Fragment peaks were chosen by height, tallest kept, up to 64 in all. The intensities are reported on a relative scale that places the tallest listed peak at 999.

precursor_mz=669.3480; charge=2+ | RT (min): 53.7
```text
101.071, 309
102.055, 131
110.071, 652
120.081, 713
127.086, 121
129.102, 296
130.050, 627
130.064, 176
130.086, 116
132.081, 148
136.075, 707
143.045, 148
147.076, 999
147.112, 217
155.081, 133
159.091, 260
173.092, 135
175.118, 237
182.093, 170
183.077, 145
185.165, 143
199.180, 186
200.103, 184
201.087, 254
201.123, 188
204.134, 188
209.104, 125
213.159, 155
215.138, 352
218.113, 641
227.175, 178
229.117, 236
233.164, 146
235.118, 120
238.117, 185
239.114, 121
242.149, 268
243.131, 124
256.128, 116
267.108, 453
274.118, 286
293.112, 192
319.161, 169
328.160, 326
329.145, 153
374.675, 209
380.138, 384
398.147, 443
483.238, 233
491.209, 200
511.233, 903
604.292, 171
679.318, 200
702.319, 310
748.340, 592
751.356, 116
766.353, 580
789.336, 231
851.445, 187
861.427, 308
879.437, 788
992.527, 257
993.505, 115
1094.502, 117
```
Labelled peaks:
- y(1) +Q, 147.076
- y(2) +A, 218.113
- b(2) +HE, 267.108
- b(3) +M, 398.147
- b(4) +L, 511.233
- b(6) +PA, 679.318
- b(7) +S, 766.353
- b(8) +L, 879.437
- b(9) +I, 992.527
- y(1)-17, 130.050
- y(2)-18, 200.103
- y(2)-17, 201.087
- y(3)-18, 328.160
- y(3)-17, 329.145
- b(3)-18, 380.138
- b(7)-18, 748.340
- b(7)-18^2, 374.675
- b(8)-18, 861.427
- a(2), 239.114
- a(4), 483.238
- a(8), 851.445
- int LI-28, 199.180
- int SL, 201.123
- int LI, 227.175
- int PAS-18, 238.117
- int IQ, 242.149
- int PAS, 256.128
- immonium Q, 101.071
- immonium E, 102.055
- immonium H, 110.071
Best hit: HEMLPASLIQAQ - 99%
Chemical formula: C58H96N16O18S
Precursor mass error: +0.4 ppm
Measured neutral mass: 1336.681 Da
Cleavage: one end was not made by the enzyme

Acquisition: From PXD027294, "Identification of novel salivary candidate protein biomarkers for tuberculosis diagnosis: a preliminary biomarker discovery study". Sample from Homo sapiens. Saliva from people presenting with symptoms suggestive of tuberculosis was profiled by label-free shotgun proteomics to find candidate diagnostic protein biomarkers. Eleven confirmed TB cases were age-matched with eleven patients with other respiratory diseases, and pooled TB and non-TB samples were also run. Sample conditions: material: saliva. The proteins had been digested by trypsin. Mass spectrometer Q Exactive, fragmentation HCD.